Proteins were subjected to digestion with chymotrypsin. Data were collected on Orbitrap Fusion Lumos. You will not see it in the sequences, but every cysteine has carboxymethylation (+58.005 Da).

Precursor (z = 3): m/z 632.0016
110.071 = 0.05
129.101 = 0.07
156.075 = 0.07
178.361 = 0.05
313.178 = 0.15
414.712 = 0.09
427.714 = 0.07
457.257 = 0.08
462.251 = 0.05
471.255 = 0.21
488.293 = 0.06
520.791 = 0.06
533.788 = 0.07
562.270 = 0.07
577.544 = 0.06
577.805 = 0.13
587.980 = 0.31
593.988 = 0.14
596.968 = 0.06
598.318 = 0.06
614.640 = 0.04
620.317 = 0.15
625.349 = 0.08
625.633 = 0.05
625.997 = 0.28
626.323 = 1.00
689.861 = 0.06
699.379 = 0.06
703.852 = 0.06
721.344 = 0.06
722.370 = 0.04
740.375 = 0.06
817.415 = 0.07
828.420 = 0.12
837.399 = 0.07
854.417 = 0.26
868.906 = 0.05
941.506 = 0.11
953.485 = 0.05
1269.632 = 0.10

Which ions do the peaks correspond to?
* 488.293 = y4
* 625.349 = y5 +H
* 313.178 = y5^2
* 740.375 = y6 +D
* 854.417 = y7 +N
* 427.714 = y7^2
* 953.485 = y8 +V
* 533.788 = y9^2 +L
* 598.318 = y10^2 +E
* 699.379 = b6
* 828.420 = b7 +E
* 414.712 = b7^2
* 941.506 = b8 +L
* 471.255 = b8^2
* 520.791 = b9^2 +V
* 577.805 = b10^2 +N
* 1269.632 = b11 +D
* 703.852 = b12^2 +H
* 817.415 = b14^2 +AR
* 722.370 = y6-18
* 837.399 = y7-17
* 462.251 = b8-18^2
* 625.997 = p-18^3
* 626.323 = p-17^3
* 110.071 = immonium H

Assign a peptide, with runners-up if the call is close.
{"KRTSPEELVNDHARKN": 0.99}